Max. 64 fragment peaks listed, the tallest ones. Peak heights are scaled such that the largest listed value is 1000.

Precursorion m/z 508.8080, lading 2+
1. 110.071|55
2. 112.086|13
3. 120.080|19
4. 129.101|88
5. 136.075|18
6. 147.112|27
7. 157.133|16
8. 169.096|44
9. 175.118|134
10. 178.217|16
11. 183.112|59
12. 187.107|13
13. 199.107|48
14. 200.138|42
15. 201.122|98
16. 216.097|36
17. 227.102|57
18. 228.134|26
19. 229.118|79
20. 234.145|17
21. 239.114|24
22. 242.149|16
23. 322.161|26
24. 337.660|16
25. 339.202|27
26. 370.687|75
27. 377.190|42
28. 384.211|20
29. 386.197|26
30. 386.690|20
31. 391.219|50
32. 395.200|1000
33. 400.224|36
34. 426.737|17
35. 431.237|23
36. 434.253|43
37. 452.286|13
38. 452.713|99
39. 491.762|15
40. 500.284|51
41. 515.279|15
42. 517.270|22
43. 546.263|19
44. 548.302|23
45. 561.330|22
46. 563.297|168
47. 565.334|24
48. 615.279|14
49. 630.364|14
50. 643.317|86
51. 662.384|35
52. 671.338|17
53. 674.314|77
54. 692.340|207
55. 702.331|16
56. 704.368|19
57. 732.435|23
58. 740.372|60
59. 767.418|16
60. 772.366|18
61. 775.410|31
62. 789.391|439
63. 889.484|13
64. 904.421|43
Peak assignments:
y1 175.118
y4 565.334
b2 169.096
b4 339.202
b5 452.286
y4-NH3 548.302
y6-NH3 732.435
imm. H 110.071
imm. R-NH3 112.086
Putative peptide: PAVALPHRR - 50%

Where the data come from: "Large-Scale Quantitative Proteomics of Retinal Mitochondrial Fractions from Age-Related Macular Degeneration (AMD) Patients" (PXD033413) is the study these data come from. Origin (species): Homo sapiens. Recorded for this sample: material: retinal pigment epithelium, organelle-enriched fraction; clinical group: early AMD (Minnesota Grading System stage 2). The digest was prepared with trypsin. Instrument of acquisition: Orbitrap Fusion Lumos.